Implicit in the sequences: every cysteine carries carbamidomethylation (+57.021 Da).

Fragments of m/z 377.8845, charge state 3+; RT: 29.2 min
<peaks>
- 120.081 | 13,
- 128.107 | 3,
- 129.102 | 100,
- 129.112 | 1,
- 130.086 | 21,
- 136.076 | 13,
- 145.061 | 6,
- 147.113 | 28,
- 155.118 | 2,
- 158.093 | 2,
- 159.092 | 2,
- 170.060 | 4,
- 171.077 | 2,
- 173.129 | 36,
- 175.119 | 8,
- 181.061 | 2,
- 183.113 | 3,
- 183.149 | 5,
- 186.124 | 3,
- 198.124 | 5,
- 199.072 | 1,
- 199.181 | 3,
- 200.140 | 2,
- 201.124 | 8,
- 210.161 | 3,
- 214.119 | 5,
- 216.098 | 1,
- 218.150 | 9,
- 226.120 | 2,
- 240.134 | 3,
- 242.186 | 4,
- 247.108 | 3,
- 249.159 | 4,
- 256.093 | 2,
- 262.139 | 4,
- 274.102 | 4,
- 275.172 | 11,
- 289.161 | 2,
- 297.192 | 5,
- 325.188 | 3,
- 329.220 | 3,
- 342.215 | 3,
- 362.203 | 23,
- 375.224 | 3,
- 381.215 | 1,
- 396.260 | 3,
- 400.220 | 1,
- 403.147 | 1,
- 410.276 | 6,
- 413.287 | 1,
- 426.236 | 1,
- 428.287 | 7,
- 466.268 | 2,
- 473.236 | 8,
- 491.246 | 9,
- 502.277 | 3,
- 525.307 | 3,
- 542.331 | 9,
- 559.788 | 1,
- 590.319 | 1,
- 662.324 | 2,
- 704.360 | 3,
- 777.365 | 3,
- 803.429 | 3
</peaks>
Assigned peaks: 129.102 (y1-H2O); 173.129 (a2); 147.113 (y1); 362.203 (y4); 130.086 (y1-NH3); 275.172 (y3); 218.150 (y2); 542.331 (b5); 491.246 (y5); 473.236 (y5-H2O); 201.124 (b2); 428.287 (b4); 145.061 (internal SG); 410.276 (b4-H2O); 214.119 (internal VN); 274.102 (internal ESG); 242.186 (internal LK); 704.360 (y7); 342.215 (internal KVN); 803.429 (y8); 183.113 (b2-H2O); 525.307 (b5-NH3); 329.220 (b3); 186.124 (internal VN-CO); 200.140 (y2-H2O); 256.093 (internal ESG-H2O); 466.268 (y9^2); 590.319 (y6); 216.098 (internal SGA)
Sequence: SLKVNVESGAK
How sure: very strong
Modifications: none
Elemental formula: C48H86N14O17
Calculated monoisotopic mass: 1130.6295 Da
Precursor error: +1.9 ppm
Share of listed intensity explained: 74%
From protein: Large ribosomal subunit protein uL18 (rplR, Q73PL6)
Neutral mass: 1130.632 Da

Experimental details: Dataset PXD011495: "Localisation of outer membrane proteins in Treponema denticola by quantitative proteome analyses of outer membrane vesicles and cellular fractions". Species sampled: Treponema denticola ATCC 35405. Recorded for this sample: strain: ATCC 35405. Digestion of the proteins employed trypsin. Instrument used: Q Exactive. Fragmentation used: HCD.